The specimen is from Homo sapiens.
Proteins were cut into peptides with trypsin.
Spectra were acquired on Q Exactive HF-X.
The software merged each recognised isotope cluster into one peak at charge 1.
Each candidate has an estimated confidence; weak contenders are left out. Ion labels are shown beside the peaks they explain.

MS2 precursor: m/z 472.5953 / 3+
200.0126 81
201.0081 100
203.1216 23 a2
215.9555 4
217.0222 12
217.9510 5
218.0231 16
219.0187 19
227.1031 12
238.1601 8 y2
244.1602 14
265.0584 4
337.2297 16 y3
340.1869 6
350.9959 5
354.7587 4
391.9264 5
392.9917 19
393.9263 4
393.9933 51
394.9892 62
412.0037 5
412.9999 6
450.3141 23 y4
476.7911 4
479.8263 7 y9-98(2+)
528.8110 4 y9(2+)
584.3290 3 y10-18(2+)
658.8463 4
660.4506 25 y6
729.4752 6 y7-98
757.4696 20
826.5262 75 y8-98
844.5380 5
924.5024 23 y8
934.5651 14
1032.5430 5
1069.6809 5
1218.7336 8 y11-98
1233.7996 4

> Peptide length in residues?
A total of 12 residues.

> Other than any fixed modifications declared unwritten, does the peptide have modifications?
Yes, this peptide has a SILAC label on K4, phosphorylation on S6 and a heavy SILAC label on R12.

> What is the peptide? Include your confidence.
VMEK[Label:2H(4)]PS[Phospho]PLLVGR[Label:13C(6)] [high, 99%]